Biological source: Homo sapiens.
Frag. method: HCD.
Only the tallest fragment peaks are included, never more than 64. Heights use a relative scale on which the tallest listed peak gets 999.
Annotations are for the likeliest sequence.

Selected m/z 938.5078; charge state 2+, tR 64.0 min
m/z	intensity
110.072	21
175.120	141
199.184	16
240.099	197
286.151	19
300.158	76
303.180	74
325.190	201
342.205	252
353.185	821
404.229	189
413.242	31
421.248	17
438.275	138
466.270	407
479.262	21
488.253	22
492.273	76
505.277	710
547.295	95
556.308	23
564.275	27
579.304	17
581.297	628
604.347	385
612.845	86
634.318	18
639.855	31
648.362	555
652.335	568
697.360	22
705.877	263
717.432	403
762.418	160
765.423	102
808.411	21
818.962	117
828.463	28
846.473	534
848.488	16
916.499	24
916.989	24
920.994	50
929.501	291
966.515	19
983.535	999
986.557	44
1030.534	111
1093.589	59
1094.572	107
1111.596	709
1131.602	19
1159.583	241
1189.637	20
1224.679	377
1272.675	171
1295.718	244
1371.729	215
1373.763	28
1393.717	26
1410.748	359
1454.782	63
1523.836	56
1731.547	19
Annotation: 983.535: y8, 353.185: b3, 505.277: y4, 1111.596: y9, 581.297: b5, 652.335: b6, 648.362: y11 2+, 846.473: y7, 466.270: b4, 717.432: y6, 604.347: y5, 1224.679: y10, 1410.748: y12, 929.501: parent-H2O 2+, 705.877: y12 2+, 342.205: int(LLD), 1295.718: y11, 1159.583: b10, 1371.729: b12, 325.190: a3, 240.099: b2, 404.229: y3, 1272.675: b11, 762.418: y13 2+, 175.120: y1, 438.275: a4, 818.962: y14 2+, 1030.534: b9, 1094.572: y9-NH3, 765.423: b7, 547.295: y9-H2O 2+, 612.845: y10 2+, 300.158: int(LDA), 492.273: y8 2+, 303.180: y2, 1454.782: b13-H2O, 1093.589: y9-H2O, 1523.836: y13, 413.242: int(LLDA), 639.855: y11-NH3 2+, 828.463: y7-H2O, 564.275: b5-NH3, 1393.717: y12-NH3, 488.253: y4-NH3, 697.360: y12-NH3 2+, 479.262: int(HELV), 110.072: immonium H, 286.151: y2-NH3, 966.515: y8-NH3
Peptide matches:
#1 [Gln->pyro-Glu]-QQLLDALQHELVTTQR: 99%
Mods: cyclisation to pyroglutamate on the N-terminus | Elemental formula: C81H134N24O27 | Calculated mass: 1874.9850 Da | Intensity explained: 97% | Bonds covered: 14 of 15 | Source protein: HAUS augmin-like complex subunit 8 (HAUS8, Q9BT25) | Location: 259-274 | Observed mass: 1875.001 Da